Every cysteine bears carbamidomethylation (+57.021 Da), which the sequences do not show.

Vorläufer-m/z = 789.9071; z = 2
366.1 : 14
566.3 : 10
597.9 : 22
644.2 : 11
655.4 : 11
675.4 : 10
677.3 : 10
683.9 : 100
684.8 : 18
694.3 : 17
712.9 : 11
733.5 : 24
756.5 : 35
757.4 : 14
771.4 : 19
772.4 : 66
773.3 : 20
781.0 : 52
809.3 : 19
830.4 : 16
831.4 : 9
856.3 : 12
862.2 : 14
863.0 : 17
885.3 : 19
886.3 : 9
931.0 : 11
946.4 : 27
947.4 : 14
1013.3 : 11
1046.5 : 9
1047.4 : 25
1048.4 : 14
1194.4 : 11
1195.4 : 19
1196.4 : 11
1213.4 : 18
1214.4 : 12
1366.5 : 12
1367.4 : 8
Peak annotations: {"y3": 366.1, "y5": 566.3, "y6": 694.3, "y7": 809.3, "y8": 946.4, "y9": 1047.4, "y10": 1194.4, "y10++": 597.9, "y11++": 655.4, "y12": 1366.5, "y12++": 683.9, "y13++": 733.5, "b8": 885.3, "b9": 1013.3, "b11": 1213.4, "y6-NH3": 677.3, "b11-H2O": 1195.4, "precursor-H2O++": 781.0, "b8 M+1": 886.3, "y8 M+1": 947.4, "y9 M+1": 1048.4, "b11-H2O M+1": 1196.4, "b11 M+1": 1214.4, "y12 M+1": 1367.4}
Top candidate: LVGDFTHDQSISQK[+4.0251]
Confidence in the match: firm
Modifications: a SILAC label on K14
Calculated mass: 1577.7987 Da
Precursor error: +0.6 ppm
Taxon: Homo sapiens
Measured neutral mass: 1577.800 Da

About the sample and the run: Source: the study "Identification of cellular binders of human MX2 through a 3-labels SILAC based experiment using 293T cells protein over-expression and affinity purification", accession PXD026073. Sample: Homo sapiens. The sample: strain: 293T; material: cell lysate; extract: streptavidin affinity purification. Digestion was done with trypsin. What were the spectra measured on? LTQ Orbitrap Velos. Fragment tolerance: 0.5 m/z.